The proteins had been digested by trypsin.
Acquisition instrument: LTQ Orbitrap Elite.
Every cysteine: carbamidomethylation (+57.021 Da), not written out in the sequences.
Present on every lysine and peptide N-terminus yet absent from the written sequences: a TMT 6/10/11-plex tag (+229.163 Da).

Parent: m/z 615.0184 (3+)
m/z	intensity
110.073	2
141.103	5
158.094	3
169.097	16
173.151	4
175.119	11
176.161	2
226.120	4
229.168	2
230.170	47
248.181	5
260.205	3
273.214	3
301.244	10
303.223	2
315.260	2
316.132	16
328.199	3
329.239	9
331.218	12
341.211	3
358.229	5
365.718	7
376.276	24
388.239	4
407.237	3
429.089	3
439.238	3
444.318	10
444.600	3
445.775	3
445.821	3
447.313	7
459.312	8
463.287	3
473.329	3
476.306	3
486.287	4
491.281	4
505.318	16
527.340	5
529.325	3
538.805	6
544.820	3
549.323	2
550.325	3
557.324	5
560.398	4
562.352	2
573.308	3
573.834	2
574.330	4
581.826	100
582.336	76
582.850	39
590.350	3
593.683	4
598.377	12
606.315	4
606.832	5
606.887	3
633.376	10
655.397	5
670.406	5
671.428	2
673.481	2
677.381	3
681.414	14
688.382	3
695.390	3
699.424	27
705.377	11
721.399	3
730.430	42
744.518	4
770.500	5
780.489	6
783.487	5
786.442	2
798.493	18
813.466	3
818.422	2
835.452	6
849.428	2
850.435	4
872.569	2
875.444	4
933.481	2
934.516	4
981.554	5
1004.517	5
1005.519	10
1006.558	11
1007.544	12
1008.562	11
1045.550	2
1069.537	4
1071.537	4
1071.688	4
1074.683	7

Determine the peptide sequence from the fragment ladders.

Since the precursor at m/z 615.0184 has charge 3+, its neutral mass is 1842.033 Da.

Start at 19.018 (water plus a proton) and follow the y series from the C-terminus:
y1 376.276: +357.258 = K(+229.16)
y2 505.318: +129.042 = E
y3 633.376: +128.058 = Q
y4 730.430: +97.054 = P
y(n) 1045.550: +315.120 = a gap that may be E + W (this step gives no order)
MH+ - last y ion: 797.49 = an unread stretch

b series, reading in from the N-terminus, initial value a proton (1.007):
b1 331.218: +330.211 = T with the terminal +229.16
b3 527.340: +196.122 = a gap that may be P + V (this step gives no order)
b4 598.377: +71.037 = A
b5 699.424: +101.047 = T
b6 798.493: +99.069 = V

Partial sequence: T[gap 196.122]ATV[gap 315.120]PQEK.

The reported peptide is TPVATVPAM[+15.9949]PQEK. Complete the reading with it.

196.122 = PV (calculated 196.121)
315.120 = PAM[+15.9949] (calculated 315.125)
The whole peptide comes to 1842.033 Da, against 1842.033 measured.

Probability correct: 99%
Peaks accounted for: 376.276 [y(1)]; 505.318 [y(2)]; 633.376 [y(3)]; 730.430 [y(4)]; 365.718 [y(4)^2]; 439.238 [y(5)^2]; 1045.550 [y(7)]; 331.218 [b(1)]; 527.340 [b(3)]; 598.377 [b(4)]; 699.424 [b(5)]; 798.493 [b(6)]; 813.466 [y(5)-CH4SO]; 407.237 [y(5)-CH4SO^2]; 981.554 [y(7)-CH4SO]; 681.414 [b(5)-H2O]; 780.489 [b(6)-H2O]; 303.223 [a(1)]; 671.428 [a(5)]; 770.500 [a(6)]; 593.683 [p-CH4SO^3]; 316.132 [PAM[+15.9949] internal]; 230.170 [tag ion]